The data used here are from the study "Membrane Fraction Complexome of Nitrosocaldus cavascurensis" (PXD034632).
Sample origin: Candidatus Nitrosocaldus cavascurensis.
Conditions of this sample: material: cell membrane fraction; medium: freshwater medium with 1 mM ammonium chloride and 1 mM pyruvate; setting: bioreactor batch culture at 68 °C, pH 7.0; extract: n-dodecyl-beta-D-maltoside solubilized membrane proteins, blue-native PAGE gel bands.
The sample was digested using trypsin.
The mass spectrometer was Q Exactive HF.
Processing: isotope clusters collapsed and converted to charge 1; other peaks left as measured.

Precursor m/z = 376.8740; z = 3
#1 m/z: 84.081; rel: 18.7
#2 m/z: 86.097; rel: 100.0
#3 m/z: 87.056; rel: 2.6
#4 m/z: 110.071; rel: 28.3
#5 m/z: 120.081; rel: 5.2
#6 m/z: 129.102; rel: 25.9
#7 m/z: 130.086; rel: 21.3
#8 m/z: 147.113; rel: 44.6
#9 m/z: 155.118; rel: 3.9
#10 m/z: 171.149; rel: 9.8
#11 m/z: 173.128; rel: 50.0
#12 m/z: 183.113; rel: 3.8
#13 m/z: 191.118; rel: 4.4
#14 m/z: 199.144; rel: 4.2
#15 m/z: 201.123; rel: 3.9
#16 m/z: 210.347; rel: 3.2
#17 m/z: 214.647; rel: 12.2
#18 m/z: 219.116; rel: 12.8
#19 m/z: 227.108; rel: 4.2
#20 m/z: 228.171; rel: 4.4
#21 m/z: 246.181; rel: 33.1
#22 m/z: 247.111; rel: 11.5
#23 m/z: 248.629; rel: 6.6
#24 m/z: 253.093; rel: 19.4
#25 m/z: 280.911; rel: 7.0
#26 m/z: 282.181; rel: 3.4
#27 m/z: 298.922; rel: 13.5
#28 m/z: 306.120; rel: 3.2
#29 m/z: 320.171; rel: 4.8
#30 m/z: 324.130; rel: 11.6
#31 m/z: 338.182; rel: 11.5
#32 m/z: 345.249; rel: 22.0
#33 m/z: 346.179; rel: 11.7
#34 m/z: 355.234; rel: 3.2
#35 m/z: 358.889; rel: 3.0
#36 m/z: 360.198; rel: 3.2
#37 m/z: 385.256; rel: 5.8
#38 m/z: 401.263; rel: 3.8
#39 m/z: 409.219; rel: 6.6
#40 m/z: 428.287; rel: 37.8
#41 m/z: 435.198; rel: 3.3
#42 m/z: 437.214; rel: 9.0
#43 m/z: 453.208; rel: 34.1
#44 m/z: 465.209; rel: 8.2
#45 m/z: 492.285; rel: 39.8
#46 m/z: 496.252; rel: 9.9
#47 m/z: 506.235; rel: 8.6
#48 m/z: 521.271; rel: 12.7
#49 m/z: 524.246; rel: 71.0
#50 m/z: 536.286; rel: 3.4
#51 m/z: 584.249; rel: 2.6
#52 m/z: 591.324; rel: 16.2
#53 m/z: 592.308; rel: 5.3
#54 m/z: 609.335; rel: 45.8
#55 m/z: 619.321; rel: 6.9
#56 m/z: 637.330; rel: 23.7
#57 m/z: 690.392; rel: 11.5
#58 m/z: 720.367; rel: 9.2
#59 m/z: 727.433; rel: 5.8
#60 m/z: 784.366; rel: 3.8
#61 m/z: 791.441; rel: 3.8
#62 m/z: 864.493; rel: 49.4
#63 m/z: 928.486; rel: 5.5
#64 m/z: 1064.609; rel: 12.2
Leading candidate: SIHDAIM(ox)VVK
P(correct): 99%
Formula: C49H85N13O15S; Calculated monoisotopic mass: 1127.6009 Da; Precursor mass error: -0.6 ppm; Backbone bonds with an ion: 8 of 9; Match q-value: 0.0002; From protein: Thermosome subunit (ths, A0A2K5ANY4); Protein positions: 395-404; Taxon: Candidatus Nitrosocaldus; Measured neutral mass: 1127.600 Da
Annotated peaks: y1 at 147.113, y2 at 246.181, y3 at 345.249, y3^2 at 173.128, y4 at 492.285, y8 at 928.486, b2 at 201.123, b3 at 338.182, b4 at 453.208, b4^2 at 227.108, b5 at 524.246, b6 at 637.330, b7 at 784.366, y1-H2O at 129.102, y1-NH3 at 130.086, y2-H2O at 228.171, y4-CH4SO at 428.287, y7-CH4SO at 727.433, y8-CH4SO at 864.493, b2-H2O at 183.113, b3-H2O at 320.171, b4-H2O at 435.198, b5-H2O at 506.235, b6-H2O at 619.321, b7-CH4SO at 720.367, a5 at 496.252, a6 at 609.335, VV-CO internal at 171.149, VV internal at 199.144, M(ox)V-CO internal at 219.116, M(ox)V internal at 247.111, HD internal at 253.093, HDA internal at 324.130, M(ox)VV internal at 346.179, IHDA internal at 437.214, imm K-NH3 at 84.081, imm L/I at 86.097, imm H at 110.071